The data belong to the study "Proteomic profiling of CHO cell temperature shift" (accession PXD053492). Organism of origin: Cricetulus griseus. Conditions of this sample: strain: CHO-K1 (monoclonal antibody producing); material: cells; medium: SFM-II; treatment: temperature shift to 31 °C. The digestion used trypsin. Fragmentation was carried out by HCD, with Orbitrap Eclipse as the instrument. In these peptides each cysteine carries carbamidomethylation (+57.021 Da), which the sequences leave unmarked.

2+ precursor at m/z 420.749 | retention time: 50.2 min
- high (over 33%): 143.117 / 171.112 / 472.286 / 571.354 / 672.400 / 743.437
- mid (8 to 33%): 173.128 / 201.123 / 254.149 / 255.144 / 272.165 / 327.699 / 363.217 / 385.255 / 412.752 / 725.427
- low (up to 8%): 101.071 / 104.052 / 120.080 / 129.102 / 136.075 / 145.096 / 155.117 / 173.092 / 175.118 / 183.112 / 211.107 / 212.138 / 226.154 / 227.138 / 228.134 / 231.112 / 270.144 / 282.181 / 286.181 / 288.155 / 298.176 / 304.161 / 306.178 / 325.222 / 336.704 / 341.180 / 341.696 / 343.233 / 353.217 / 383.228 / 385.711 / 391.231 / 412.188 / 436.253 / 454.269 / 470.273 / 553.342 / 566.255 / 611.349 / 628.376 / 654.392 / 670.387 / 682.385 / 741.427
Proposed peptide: SVTALPPR, highly likely, 95%
Formula: C37H65N11O11 | Intensity explained: 7% | Bonds covered: 3 of 7 | Precursor neutral mass: 839.483 Da | Order not fixed by the main ion series: S1-V2, A4-P7
Labelled peaks:
* 175.12 = y1
* 553.34 = y5
* 654.39 = y6
* 327.70 = y6^2
* 288.16 = b3
* 255.14 = y2-NH3
* 270.14 = b3-H2O
* 341.18 = b4-H2O
* 454.27 = b5-H2O
* 282.18 = internal ALP
* 383.23 = internal TALP